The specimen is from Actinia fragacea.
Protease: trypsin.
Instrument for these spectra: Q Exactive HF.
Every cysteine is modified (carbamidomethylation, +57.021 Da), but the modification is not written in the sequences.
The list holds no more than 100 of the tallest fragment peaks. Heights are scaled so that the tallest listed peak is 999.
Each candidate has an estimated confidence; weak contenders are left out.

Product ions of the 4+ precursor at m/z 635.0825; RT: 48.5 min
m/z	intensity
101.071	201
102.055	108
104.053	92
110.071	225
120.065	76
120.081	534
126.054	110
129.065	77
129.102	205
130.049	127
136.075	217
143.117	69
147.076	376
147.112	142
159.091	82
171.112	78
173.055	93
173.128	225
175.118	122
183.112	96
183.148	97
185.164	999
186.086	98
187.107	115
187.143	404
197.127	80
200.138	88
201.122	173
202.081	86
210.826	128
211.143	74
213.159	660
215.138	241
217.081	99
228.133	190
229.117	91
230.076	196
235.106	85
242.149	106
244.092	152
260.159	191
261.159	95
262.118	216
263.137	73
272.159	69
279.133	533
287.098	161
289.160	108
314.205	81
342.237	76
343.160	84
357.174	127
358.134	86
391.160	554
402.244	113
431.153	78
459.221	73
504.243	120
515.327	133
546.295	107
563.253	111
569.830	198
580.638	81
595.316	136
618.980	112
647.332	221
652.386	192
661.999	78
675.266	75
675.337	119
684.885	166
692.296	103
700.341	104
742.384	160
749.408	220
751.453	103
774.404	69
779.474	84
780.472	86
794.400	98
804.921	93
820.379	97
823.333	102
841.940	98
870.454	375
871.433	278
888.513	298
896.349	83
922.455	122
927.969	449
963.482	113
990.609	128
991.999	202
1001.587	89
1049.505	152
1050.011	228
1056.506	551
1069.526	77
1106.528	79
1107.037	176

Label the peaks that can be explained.
175.118	y1 +R
289.160	y3 +GG
402.244	y4 +L
515.327	y5 +L
652.386	y6 +H
751.453	y7 +V
888.513	y8 +H
1001.587	y9 +I
569.830	y10++ +H
684.885	y12++ +VM
749.408	y13++ +E
841.940	y15++ +GQ
870.454	y16++ +G
580.638	y16+++
927.969	y17++ +D
618.980	y17+++
963.482	y18++ +A
991.999	y19++ +G
1049.505	y20++ +D
1106.528	y21++ +N
213.159	b2 +IV
804.921	y14-NH3++
185.164	a2
228.133	internal LGG
230.076	internal DGG
244.092	internal DGA
287.098	internal NDG
343.160	internal IND
357.174	internal QEV
358.134	internal NDGA
101.071	imm(Q)
102.055	imm(E)
104.053	imm(M)
110.071	imm(H)
1050.011	y20++ isotope
1107.037	y21++ isotope

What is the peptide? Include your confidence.
* IVINDGADGGQEVMHIHVHLLGGR - 99%

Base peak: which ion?
m/z 185.164 is labelled a2, which refers to the first 2 residues (IV), charge 1+, minus CO.

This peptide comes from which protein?
Histidine triad nucleotide-binding protein 1-like (LOC116301312, A0A6P8IH83, Actinia tenebrosa), residues 85 to 108.